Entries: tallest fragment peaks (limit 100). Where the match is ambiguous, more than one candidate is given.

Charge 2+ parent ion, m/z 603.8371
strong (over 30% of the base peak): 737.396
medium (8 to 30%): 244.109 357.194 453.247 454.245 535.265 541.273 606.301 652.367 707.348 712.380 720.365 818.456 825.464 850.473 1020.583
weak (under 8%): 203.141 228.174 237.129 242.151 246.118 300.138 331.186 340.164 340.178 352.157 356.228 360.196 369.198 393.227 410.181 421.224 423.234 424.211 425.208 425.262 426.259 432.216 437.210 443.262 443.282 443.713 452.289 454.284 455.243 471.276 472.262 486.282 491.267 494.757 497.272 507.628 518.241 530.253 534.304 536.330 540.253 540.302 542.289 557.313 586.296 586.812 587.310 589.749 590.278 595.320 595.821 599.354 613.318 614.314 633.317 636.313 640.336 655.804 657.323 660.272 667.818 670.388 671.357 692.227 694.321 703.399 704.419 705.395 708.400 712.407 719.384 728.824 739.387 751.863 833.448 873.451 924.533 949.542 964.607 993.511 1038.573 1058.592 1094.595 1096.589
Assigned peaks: 203.141 is y2, 454.245 is y4, 541.273 is y5, 640.336 is y6, 737.396 is y7, 369.198 is y7++, 850.473 is y8, 1020.583 is y10, 244.109 is b2, 357.194 is b3, 437.210 is y4-NH3, 719.384 is y7-H2O, 720.365 is y7-NH3, 360.196 is y7-H2O++, 833.448 is y8-NH3, 595.320 is precursor-NH3++, 410.181 is int SHNA, 535.265 is int PVSHN, 606.301 is int PVSHNA, 595.821 is precursor-NH3++ M+1
Peptide: WGLLPVSHNAL (0.99)
Mods: none; Calculated monoisotopic mass: 1205.6557 Da; Precursor mass error: +3.3 ppm; Share of listed intensity explained: 45%; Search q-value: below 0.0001; From protein: Beta-adducin (ADD2, P35612); Protein positions: 241-251; Organism: Homo sapiens; Measured neutral mass: 1205.660 Da

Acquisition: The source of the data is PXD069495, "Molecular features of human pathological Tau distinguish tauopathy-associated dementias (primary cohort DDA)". Source species: Homo sapiens. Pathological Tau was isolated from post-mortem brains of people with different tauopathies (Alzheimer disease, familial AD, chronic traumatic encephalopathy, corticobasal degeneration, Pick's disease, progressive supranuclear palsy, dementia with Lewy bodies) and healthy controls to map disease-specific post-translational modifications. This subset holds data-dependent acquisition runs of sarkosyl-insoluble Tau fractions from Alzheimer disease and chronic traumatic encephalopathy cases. The sample: material: cerebral cortex; clinical group: chronic traumatic encephalopathy; extract: sarkosyl-insoluble fraction. The peptides result from digestion with trypsin. Data acquired on timsTOF Pro.